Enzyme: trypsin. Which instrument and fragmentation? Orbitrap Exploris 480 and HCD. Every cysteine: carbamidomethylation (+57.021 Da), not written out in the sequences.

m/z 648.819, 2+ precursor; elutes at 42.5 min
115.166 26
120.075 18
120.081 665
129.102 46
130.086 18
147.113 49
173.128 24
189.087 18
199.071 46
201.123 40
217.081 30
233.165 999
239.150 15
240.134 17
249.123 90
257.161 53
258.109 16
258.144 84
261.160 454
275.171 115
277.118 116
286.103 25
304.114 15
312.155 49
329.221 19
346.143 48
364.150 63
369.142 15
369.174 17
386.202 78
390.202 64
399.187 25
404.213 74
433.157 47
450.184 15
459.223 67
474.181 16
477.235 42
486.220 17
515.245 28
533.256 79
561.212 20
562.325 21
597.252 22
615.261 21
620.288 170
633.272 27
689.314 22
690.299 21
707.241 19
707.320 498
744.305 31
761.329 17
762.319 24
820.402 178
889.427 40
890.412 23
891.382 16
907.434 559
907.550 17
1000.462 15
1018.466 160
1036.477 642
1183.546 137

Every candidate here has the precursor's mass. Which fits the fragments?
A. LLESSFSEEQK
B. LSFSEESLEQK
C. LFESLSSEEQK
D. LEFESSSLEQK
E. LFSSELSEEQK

Answer: C

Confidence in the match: confident
Peak assignments: 120.081 imm(F) | 129.102 y1-H2O+ | 130.086 y1-NH3+ | 147.113 y1+ | 173.128 internal SL-CO | 189.087 internal ES-CO | 199.071 internal ES-H2O | 201.123 internal SL | 217.081 internal ES | 233.165 a2+ | 249.123 internal FE-CO | 257.161 y2-H2O+ | 258.109 internal EQ | 258.144 y2-NH3+ | 261.160 b2+ | 275.171 y2+ | 277.118 internal FE | 286.103 internal SSE-H2O | 304.114 internal SSE | 364.150 internal FES | 386.202 y3-H2O+ | 390.202 b3+ | 404.213 y3+ | 433.157 internal SSEE | 459.223 b4-H2O+ | 474.181 internal SEEQ | 477.235 b4+ | 515.245 y4-H2O+ | 533.256 y4+ | 620.288 y5+ | 689.314 y6-H2O+ | 690.299 y6-NH3+ | 707.320 y6+ | 820.402 y7+ | 889.427 y8-H2O+ | 890.412 y8-NH3+ | 907.434 y8+ | 1018.466 y9-H2O+ | 1036.477 y9+ | 1183.546 y10+